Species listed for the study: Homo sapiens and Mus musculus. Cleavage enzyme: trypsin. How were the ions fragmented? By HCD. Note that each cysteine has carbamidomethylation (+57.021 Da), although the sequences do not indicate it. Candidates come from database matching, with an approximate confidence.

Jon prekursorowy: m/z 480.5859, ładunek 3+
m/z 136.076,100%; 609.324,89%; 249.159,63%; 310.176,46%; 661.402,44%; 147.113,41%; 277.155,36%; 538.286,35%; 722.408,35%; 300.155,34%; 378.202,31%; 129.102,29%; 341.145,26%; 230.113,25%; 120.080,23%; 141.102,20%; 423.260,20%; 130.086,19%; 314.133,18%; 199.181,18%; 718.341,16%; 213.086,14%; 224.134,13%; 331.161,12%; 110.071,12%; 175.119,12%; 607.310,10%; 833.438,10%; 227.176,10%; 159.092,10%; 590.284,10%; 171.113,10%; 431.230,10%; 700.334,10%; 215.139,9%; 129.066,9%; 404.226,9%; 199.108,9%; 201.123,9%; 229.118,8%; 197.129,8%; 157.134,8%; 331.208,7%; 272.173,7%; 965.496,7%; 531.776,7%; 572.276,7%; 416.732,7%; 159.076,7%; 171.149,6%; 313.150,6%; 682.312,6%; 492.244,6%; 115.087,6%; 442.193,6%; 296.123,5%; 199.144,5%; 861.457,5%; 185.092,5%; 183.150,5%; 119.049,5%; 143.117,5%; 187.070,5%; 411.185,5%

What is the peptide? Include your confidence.
YITPDQLADLYK (secure, 99%)

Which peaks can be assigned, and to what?
ion	m/z
y1-18	129.10
y1-17	130.09
immonium Y	136.08
y1	147.11
int. AD-28	159.08
int. TP-28	171.11
int. PD-28	185.09
int. AD	187.07
int. IT-18	197.13
int. TP	199.11
int. DL-28	201.12
int. PD	213.09
int. IT	215.14
int. DL	229.12
a2	249.16
b2	277.16
int. TPD-18	296.12
int. LAD	300.16
y2	310.18
int. TPD	314.13
int. PDQ	341.15
b3	378.20
y7-18^2	416.73
y3	423.26
int. TPDQ	442.19
y9^2	531.78
y4	538.29
b5-18	572.28
b5	590.28
y5	609.32
b6-18	700.33
b6	718.34
y6	722.41
y7-17	833.44
y8	965.50

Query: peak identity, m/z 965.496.
The signal at m/z 965.496 corresponds to y8, namely the last 8 residues (DQLADLYK), charge 1+.